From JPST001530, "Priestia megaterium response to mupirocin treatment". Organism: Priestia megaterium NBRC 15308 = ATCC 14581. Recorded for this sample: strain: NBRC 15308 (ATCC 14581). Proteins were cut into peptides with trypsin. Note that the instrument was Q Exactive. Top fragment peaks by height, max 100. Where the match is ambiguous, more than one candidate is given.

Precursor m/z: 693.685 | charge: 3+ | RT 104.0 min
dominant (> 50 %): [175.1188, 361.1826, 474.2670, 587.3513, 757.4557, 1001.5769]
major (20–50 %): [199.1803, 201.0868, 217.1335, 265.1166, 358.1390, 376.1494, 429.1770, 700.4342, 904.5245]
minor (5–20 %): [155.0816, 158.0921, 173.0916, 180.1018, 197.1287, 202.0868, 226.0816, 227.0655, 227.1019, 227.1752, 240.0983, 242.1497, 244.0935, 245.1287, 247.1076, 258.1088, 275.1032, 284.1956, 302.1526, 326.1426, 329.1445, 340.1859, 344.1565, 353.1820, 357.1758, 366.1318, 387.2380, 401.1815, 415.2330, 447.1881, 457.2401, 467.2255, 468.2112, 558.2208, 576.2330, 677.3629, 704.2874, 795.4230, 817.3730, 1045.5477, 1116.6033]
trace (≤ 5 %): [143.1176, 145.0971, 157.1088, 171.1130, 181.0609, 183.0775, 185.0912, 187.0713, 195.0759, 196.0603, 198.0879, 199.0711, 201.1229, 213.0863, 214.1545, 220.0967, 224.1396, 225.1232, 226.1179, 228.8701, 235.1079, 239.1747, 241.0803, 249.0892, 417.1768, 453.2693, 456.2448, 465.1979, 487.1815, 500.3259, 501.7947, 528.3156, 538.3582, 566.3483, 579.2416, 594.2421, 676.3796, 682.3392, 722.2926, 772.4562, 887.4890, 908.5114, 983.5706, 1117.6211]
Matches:
* EYTAEQLQDPFGLLLGER | firm
PTMs: none; Monoisotopic mass: 2078.0320 Da; Intensity explained: 73%; From protein: Pullulanase (BG04_3719, A0A0B6AHV5); Residues: 6-23; Protein's organism: Priestia megaterium; Stretches of unproven order: E1-A4, L7-Q8, G16-E17
What each peak is:
* 143.1176 = int GL-CO
* 145.0971 = int TA-CO
* 155.0816 = int TA-H2O
* 157.1088 = y(1)-H2O
* 158.0921 = y(1)-NH3
* 171.1130 = int GL
* 173.0916 = int TA
* 175.1188 = y(1)
* 183.0775 = int AE-H2O
* 185.0912 = int DP-CO
* 187.0713 = int GE
* 199.1803 = int LL-CO
* 201.0868 = int AE
* 213.0863 = int DP
* 214.1545 = int QL-CO
* 217.1335 = int PF-CO
* 227.1752 = int LL
* 240.0983 = int EQ-H2O
* 242.1497 = int QL
* 244.0935 = int QD
* 245.1287 = int PF
* 258.1088 = int EQ
* 265.1166 = a(2)
* 275.1032 = b(2)-H2O
* 284.1956 = int GLL
* 329.1445 = int AEQ
* 344.1565 = y(3)-NH3
* 357.1758 = int LQD
* 361.1826 = y(3)
* 376.1494 = b(3)-H2O
* 415.2330 = int PFGL
* 417.1768 = int DPFG
* 447.1881 = b(4)-H2O
* 457.2401 = y(4)-NH3
* 465.1979 = b(4)
* 474.2670 = y(4)
* 528.3156 = int PFGLL
* 576.2330 = b(5)-H2O
* 587.3513 = y(5)
* 594.2421 = b(5)
* 700.4342 = y(6)
* 704.2874 = b(6)-H2O
* 722.2926 = b(6)
* 757.4557 = y(7)
* 817.3730 = b(7)-H2O
* 904.5245 = y(8)
* 983.5706 = y(9)-H2O
* 1001.5769 = y(9)
* 1116.6033 = y(10)